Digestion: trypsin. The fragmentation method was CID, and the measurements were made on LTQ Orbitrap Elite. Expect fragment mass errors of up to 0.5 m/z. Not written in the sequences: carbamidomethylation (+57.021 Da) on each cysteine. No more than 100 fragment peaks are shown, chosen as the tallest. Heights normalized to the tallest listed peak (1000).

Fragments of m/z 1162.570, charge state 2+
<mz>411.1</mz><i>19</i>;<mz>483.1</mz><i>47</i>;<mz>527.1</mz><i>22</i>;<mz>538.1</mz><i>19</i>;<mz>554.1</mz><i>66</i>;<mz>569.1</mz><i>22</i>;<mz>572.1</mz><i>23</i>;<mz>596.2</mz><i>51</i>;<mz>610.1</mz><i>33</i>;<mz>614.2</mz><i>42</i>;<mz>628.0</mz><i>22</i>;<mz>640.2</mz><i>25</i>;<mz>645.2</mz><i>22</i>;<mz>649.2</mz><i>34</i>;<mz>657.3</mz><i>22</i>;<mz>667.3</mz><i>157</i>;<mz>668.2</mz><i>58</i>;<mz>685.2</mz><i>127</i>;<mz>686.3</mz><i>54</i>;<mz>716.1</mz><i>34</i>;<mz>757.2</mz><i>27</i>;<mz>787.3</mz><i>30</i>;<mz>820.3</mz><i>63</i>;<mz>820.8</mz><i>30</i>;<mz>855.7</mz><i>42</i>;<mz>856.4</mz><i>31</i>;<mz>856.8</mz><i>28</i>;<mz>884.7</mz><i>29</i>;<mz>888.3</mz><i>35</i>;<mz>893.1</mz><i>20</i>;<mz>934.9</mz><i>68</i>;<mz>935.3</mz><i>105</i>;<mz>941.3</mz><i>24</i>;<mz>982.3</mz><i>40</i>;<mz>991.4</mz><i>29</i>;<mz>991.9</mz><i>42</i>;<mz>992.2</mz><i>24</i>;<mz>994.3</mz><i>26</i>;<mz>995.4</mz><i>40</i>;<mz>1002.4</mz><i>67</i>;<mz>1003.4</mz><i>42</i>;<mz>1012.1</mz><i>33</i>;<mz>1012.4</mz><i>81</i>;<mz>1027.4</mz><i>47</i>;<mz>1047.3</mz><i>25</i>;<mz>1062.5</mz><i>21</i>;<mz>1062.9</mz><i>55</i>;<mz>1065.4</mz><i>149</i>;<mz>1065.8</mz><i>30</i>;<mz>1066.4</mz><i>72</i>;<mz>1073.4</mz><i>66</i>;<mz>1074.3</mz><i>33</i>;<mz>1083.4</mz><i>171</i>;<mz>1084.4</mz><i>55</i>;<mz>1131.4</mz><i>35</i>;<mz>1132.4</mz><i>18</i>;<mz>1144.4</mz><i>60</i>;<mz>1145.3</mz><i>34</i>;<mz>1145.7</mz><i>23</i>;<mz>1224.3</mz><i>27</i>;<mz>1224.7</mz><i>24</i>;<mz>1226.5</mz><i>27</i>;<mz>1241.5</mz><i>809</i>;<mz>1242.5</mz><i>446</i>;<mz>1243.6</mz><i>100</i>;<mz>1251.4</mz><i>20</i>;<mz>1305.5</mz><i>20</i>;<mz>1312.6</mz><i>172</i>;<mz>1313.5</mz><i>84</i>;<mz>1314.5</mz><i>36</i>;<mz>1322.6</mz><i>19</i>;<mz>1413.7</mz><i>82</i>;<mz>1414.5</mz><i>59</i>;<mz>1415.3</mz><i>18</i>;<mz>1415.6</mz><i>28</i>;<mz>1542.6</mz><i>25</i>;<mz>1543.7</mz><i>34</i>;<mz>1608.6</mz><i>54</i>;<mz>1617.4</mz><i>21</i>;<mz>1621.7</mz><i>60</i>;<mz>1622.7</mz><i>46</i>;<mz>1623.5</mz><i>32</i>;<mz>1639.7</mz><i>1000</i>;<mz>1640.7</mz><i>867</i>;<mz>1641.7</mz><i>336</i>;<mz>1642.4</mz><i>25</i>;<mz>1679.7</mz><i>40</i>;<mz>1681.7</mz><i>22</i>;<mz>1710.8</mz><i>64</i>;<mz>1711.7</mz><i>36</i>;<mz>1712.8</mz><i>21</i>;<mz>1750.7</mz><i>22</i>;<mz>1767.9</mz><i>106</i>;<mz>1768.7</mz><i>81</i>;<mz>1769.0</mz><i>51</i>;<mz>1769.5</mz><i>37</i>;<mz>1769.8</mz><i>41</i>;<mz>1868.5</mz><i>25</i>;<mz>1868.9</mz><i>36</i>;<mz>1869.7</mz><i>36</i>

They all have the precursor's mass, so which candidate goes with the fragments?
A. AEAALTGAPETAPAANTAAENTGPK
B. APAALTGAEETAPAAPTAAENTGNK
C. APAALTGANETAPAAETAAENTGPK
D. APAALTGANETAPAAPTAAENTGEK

Candidate A, AEAALTGAPETAPAANTAAENTGPK.

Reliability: 0.99
Matched peaks: 596.2 [b7-H2O], 614.2 [b7], 645.2 [y6], 667.3 [b8-H2O], 668.2 [b8-H2O isotope], 685.2 [b8], 686.3 [b8 isotope], 787.3 [y8], 820.3 [y17++], 888.3 [y9], 935.3 [y20++], 991.4 [y21++], 1002.4 [y10], 1003.4 [y10 isotope], 1012.4 [b11], 1062.5 [y23++], 1065.4 [b12-H2O], 1073.4 [y11], 1074.3 [y11 isotope], 1083.4 [b12], 1084.4 [b12 isotope], 1144.4 [y12], 1145.3 [y12 isotope], 1241.5 [y13], 1242.5 [y13 isotope], 1312.6 [y14], 1313.5 [y14 isotope], 1322.6 [b15], 1413.7 [y15], 1414.5 [y15 isotope], 1542.6 [y16], 1608.6 [b18], 1621.7 [y17-H2O], 1639.7 [y17], 1640.7 [y17 isotope], 1679.7 [b19], 1710.8 [y18], 1711.7 [y18 isotope], 1750.7 [y19-NH3], 1767.9 [y19], 1768.7 [y19 isotope], 1868.9 [y20], 1869.7 [y20 isotope]